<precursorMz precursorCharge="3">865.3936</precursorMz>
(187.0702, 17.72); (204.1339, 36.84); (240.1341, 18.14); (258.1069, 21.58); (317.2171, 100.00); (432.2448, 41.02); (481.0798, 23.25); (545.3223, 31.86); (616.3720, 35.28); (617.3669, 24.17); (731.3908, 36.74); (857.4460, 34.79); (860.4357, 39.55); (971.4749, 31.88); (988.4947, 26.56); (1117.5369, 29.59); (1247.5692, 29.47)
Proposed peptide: EKEEAQAFAADTGEEQEDALDLGK [90%]
Elemental formula: C108H168N28O46; Mass error: -3.0 ppm; Explained intensity: 75%; Bond coverage: 8 of 23; From protein: Motility hub protein FimV (fimV, Q9HZA6); Residues: 492-515; Order not fixed by the main ion series: E1-E14, A19-L20, G23-K24
Interpreted peaks:
187.0702: internal AD
204.1339: y2
240.1341: b2-H2O
258.1069: internal EQ
317.2171: y3
432.2448: y4
616.3720: y6
731.3908: y7
860.4357: y8
971.4749: y9-NH3
988.4947: y9
1117.5369: y10

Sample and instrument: Biological source: Pseudomonas aeruginosa PAO1. The digest was prepared with trypsin. Run on Q Exactive.